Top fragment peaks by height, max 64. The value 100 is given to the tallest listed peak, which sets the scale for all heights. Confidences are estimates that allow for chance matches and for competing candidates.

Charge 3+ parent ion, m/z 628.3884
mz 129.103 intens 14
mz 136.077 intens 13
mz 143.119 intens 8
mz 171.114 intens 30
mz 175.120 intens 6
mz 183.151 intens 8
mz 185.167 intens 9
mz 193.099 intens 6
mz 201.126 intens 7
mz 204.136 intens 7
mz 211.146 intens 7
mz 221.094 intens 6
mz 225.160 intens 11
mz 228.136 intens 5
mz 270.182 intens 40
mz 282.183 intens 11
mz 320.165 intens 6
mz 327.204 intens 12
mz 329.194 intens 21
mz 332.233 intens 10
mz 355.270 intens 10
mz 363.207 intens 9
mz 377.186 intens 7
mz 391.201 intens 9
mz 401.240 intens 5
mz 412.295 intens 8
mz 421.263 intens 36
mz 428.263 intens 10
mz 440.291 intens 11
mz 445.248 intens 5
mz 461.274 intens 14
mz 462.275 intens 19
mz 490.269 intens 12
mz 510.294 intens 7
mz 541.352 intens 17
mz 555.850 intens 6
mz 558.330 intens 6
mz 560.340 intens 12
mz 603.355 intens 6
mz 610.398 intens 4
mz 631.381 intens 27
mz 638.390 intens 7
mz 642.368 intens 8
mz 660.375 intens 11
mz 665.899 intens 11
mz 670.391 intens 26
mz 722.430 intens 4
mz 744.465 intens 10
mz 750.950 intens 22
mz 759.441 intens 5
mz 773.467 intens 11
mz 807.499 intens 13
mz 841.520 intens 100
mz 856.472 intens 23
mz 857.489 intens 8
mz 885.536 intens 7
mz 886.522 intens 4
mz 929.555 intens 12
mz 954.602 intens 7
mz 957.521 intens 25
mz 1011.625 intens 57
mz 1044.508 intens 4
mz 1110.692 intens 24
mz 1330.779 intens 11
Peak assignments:
204.136 → y2
332.233 → y3
461.274 → y4
560.340 → y5
631.381 → y6
744.465 → y7
841.520 → y8
421.263 → y8²⁺
954.602 → y9
1011.625 → y10
1110.692 → y11
555.850 → y11²⁺
1330.779 → y13
665.899 → y13²⁺
722.430 → y14²⁺
750.950 → y15²⁺
807.499 → y16²⁺
885.536 → y18²⁺
171.114 → b2
270.182 → b3
440.291 → b5
610.398 → b7
773.467 → b8
929.555 → b10
129.103 → y1-H2O
143.119 → a2
412.295 → a5
183.151 → LP-CO internal
193.099 → GY-CO internal
211.146 → LP internal
221.094 → GY internal
228.136 → GLG internal
282.183 → PLA internal
320.165 → GYV internal
327.204 → GVIG internal
377.186 → GYVG internal
391.201 → GLGY internal
510.294 → PLAVE internal
638.390 → PLAVEK internal
136.077 → imm(Y)
Putative peptide: IGVIGLGYVGLPLAVEKGK, probability 99%
Molecular formula: C89H151N21O23
Calculated mass: 1882.1292 Da
Backbone bonds with an ion: 17 of 18
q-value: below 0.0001
Taxon: Acididesulfobacillus acetoxydans
Measured neutral mass: 1882.143 Da
Residues the ladder does not order: G18-K19
Another precursor seems to contribute: LSVTWELVPGR/2 at m/z 628.86, with y1 175.120, b2 201.126, y3 329.194, b4 401.240, y4 428.263, y5 541.352, y6 670.391, y7 856.472, y8 957.521

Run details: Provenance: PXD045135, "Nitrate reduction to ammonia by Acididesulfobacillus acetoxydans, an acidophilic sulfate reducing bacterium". The material is from Acididesulfobacillus acetoxydans. The sample: strain: DSM 29876; material: cells; medium: anoxic basal medium with glycerol and yeast extract; time: mid-exponential phase; treatment: sulfate as electron acceptor (20 mM sulfate). Digestion of the proteins employed trypsin. MS instrument: Orbitrap Exploris 480 | fragmentation: HCD.